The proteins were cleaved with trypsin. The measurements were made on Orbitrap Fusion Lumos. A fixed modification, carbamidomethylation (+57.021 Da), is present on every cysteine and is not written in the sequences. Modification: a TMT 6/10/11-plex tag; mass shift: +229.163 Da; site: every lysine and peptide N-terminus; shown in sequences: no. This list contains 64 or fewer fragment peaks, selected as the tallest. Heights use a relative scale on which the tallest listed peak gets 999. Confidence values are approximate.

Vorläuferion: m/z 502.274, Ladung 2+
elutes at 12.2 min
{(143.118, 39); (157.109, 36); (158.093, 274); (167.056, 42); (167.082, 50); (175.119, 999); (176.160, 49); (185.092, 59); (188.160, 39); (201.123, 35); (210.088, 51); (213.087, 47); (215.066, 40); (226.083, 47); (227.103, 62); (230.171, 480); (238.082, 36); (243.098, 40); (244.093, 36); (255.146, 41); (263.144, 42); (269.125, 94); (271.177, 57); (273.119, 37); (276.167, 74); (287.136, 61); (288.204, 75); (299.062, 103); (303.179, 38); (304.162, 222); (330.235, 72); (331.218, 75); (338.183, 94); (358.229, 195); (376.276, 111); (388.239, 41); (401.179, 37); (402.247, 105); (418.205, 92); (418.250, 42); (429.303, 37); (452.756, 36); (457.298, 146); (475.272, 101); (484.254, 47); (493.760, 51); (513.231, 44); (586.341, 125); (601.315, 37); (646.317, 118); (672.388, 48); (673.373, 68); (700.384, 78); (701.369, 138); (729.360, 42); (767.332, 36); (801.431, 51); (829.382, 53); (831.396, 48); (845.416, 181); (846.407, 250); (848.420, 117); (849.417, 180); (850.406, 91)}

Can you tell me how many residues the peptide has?
Residue count: 7.

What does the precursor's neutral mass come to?
Mass (neutral) 1002.533 Da, computed as (m/z − 1.00728) × 2.

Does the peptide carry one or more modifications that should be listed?
Nope.

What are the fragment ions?
y1	175.12
whole tag	230.17
y1-NH3	158.09
b1	358.23
b2	457.30
b4	701.37
b3	586.34
y6	646.32
y4	418.21
a1	330.24
a4	673.37
precursor-NH3++	493.76
y3	303.18
y4-NH3	401.18
a2	429.30
internal-DAG	244.09
y1-H2O	157.11

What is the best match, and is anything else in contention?
QVEDAGR (confidence 0.90)

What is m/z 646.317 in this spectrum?
At m/z 646.317 the ion is y6, which denotes the last 6 residues (VEDAGR), charge 1+.

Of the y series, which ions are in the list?
y1, y3, y4 and y6.

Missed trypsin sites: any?
None were missed.